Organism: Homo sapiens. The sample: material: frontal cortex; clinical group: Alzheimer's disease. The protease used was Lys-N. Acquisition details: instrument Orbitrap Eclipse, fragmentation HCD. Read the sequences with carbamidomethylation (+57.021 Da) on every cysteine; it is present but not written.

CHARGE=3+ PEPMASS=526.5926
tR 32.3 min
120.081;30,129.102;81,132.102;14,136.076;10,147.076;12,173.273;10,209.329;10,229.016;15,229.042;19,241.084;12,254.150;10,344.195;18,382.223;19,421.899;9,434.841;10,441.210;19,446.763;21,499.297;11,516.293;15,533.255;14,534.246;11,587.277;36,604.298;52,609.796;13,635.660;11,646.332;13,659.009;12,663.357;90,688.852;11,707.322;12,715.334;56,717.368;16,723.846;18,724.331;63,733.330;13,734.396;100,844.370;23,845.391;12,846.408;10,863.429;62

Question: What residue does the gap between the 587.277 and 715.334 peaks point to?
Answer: The separation is 128.057, consistent with glutamine (Q) at residue mass 128.059.

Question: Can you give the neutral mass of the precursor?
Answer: 1576.756 Da. Working: subtract the proton mass 1.00728 from the m/z, then multiply by 3.

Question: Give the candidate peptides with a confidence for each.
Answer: KSQNEQEAFRNNL
How sure: high
Other candidates: none in contention

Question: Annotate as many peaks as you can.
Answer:
m/z 734.396: y_6
m/z 663.357: y_5
m/z 863.429: y_7
m/z 715.334: b_6
m/z 587.277: b_5
m/z 120.081: immonium F
m/z 844.370: b_7
m/z 441.210: b_4-NH3
m/z 344.195: b_3
m/z 723.846: b_12++
m/z 717.368: y_6-NH3
m/z 516.293: y_4
m/z 132.102: y_1
m/z 609.796: b_10++
m/z 646.332: y_5-NH3
m/z 846.408: y_7-NH3

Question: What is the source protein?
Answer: Homer protein homolog 1 (HOMER1, Q86YM7), residues 314 to 326.

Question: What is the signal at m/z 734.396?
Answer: m/z 734.396 = y_6; the last 6 residues (AFRNNL), charge 1+.